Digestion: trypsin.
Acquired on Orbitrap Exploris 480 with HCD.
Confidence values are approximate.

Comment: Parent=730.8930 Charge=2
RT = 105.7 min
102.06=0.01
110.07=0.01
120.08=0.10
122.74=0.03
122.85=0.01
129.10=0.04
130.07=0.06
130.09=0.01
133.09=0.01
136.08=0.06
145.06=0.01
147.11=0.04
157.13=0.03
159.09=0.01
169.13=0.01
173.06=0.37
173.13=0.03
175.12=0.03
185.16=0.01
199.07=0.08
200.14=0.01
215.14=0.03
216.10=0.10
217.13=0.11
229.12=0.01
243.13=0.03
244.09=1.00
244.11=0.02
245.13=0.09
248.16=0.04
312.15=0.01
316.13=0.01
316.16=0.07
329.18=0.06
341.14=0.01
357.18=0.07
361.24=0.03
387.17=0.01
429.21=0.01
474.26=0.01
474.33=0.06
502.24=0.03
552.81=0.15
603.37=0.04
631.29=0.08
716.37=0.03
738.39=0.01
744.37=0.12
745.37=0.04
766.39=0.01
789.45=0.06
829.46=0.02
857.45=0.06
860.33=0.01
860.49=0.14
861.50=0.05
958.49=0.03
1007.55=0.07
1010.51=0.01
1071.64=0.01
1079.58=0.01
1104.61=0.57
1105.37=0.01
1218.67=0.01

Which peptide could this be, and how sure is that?
DGAIPFAWELLTK, probability 99%

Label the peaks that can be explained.
ion	m/z
imm. E	102.06
imm. F	120.08
y1-H2O	129.10
y1-NH3	130.09
a2	145.06
y1	147.11
imm. W	159.09
b2	173.06
int LT	215.14
a3	216.10
int PF-CO	217.13
int EL	243.13
b3	244.09
int PF	245.13
y2	248.16
int WE	316.13
int PFA	316.16
a4	329.18
b4	357.18
y3	361.24
int AWE	387.17
int WEL	429.21
y4	474.33
int PFAW	502.24
y9²⁺	552.81
y5	603.37
int PFAWE	631.29
int PFAWEL	744.37
y6	789.45
y7	860.49
y8	1007.55
y9	1104.61

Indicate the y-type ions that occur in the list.
y1, y2, y3, y4, y5, y6, y7, y8 and y9.